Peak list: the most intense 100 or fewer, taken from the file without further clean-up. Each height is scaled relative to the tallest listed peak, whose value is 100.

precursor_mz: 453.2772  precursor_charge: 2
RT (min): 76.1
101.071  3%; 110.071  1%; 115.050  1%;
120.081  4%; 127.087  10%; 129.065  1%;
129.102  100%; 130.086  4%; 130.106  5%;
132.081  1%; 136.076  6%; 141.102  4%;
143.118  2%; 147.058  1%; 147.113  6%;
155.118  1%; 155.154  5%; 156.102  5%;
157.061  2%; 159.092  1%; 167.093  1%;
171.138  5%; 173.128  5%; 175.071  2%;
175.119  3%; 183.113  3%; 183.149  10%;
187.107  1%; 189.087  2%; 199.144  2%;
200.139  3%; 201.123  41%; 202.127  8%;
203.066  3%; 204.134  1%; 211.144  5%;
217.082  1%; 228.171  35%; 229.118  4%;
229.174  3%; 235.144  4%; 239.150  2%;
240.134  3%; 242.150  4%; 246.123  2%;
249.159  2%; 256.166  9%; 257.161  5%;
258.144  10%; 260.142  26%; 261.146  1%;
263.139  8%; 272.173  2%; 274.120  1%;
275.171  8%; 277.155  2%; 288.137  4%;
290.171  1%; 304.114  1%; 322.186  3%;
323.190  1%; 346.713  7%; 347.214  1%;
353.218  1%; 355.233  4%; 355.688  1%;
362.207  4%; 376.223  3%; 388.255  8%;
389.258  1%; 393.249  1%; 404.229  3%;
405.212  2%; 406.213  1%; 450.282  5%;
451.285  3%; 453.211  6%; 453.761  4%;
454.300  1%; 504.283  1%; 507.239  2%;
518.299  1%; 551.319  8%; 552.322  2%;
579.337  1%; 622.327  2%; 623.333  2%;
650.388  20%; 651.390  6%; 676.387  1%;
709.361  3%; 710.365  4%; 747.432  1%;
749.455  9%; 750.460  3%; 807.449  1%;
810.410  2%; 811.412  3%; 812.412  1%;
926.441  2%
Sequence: [+57.0215]-VVVYLQK
Reliability: probable
PTMs: carbamidomethylation on the N-terminus | Formula: C43H72N10O11 | Calculated mass: 904.5382 Da | Intensity explained: 54% | Bonds covered: 6 of 6 | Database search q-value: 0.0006 | From protein: Dipeptidyl peptidase 1 (CTSC, P53634) | Location: 64-70 | Organism: Homo sapiens | Measured neutral mass: 904.540 Da | Stretches of unproven order: none
Interpreted peaks: 101.071: imm. Q, 129.102: a1, 130.086: y1-NH3, 130.106: a1 isotope, 136.076: imm. Y, 147.113: y1, 199.144: internal VV, 228.171: a2, 229.174: a2 isotope, 235.144: internal VY-CO, 242.150: internal LQ, 249.159: internal YL-CO, 256.166: b2, 257.161: y2-H2O, 258.144: y2-NH3, 263.139: internal VY, 275.171: y2, 277.155: internal YL, 355.233: b3, 362.207: internal VVY, 376.223: internal VYL, 388.255: y3, 389.258: y3 isotope, 405.212: internal YLQ, 504.283: internal VYLQ, 518.299: b4, 551.319: y4, 552.322: y4 isotope, 650.388: y5, 651.390: y5 isotope, 749.455: y6, 750.460: y6 isotope

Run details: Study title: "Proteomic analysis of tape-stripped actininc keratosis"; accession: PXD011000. Taxonomy: Homo sapiens. Peptides were produced with trypsin as the protease. Instrument = Q Exactive; fragmentation = HCD.